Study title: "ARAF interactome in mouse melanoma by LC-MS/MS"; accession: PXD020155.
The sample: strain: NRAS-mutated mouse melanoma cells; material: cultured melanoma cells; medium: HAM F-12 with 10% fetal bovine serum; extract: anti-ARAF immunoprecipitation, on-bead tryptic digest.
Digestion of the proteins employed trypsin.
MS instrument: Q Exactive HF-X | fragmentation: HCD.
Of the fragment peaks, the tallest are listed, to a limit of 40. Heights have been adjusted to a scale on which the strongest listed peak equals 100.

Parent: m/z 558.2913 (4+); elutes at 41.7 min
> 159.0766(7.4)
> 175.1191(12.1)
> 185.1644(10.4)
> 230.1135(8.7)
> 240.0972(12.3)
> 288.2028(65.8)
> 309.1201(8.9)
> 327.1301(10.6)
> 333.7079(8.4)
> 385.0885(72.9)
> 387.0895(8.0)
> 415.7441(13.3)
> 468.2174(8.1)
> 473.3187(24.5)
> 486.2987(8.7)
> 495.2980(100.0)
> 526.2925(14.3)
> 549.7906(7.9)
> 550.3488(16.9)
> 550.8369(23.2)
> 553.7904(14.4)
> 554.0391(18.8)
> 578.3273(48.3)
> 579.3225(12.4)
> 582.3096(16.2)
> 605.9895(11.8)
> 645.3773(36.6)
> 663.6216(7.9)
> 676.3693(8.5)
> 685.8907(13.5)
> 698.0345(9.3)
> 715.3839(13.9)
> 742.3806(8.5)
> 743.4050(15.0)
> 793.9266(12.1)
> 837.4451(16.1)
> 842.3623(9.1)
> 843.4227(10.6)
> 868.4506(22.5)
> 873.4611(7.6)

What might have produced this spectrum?
#1 QQSAAASTDSKPIDASRLDLR 99%

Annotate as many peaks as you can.
175.1191: y1 | 230.1135: internal SAA | 240.0972: b2-NH3 | 288.2028: y2 | 327.1301: b3-NH3 | 415.7441: y7++ | 468.2174: b5-H2O | 553.7904: prec-H2O++++ | 554.0391: prec-NH3++++ | 578.3273: y10++ | 582.3096: y16+++ | 605.9895: y17+++ | 685.8907: y12++ | 743.4050: y13++ | 793.9266: y14++ | 837.4451: y15++ | 842.3623: b9-H2O

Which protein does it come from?
Aminoacyl tRNA synthase complex-interacting multifunctional protein 1 (Aimp1, P31230), residues 136 to 156.

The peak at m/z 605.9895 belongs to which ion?
The signal at m/z 605.9895 is annotated y17+++: the last 17 residues (AASTDSKPIDASRLDLR), charge 3+.

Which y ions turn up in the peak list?
y1, y2, y7, y10, y12, y13, y14, y15, y16 and y17.